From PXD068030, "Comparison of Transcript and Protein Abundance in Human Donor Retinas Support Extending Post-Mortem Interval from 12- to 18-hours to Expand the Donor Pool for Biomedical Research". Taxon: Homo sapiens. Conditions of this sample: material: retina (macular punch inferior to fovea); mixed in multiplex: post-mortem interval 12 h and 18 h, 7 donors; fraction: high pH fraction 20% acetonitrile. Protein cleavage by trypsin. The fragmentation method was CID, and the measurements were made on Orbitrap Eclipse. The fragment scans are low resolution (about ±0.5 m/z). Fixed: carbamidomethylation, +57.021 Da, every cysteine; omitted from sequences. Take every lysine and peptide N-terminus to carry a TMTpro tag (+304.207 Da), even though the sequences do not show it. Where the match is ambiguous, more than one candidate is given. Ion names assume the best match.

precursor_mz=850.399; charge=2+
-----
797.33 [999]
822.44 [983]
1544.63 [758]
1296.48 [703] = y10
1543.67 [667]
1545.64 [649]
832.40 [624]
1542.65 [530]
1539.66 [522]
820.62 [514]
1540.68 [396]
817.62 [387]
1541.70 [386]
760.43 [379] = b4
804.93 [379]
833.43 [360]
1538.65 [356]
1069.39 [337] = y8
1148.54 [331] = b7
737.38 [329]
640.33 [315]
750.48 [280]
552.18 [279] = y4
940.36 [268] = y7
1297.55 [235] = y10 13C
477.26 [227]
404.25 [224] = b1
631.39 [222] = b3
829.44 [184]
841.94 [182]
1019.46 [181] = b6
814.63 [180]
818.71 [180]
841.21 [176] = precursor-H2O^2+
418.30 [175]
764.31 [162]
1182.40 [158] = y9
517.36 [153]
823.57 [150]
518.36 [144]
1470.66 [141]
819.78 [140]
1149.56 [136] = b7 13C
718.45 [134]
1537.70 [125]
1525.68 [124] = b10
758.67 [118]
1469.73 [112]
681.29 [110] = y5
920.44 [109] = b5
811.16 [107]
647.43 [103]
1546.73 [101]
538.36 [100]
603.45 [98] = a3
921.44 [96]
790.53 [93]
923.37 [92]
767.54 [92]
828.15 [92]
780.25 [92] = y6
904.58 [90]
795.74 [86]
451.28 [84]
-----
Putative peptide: VNIECVECCGR (prob. 99%)
Molecular formula: C61[13C]7H115N19[15N]2O23S3 | Theoretical neutral mass: 1698.7812 Da | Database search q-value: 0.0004 | From protein: Transforming growth factor-beta receptor-associated protein 1 (TGFBRAP1, Q8WUH2)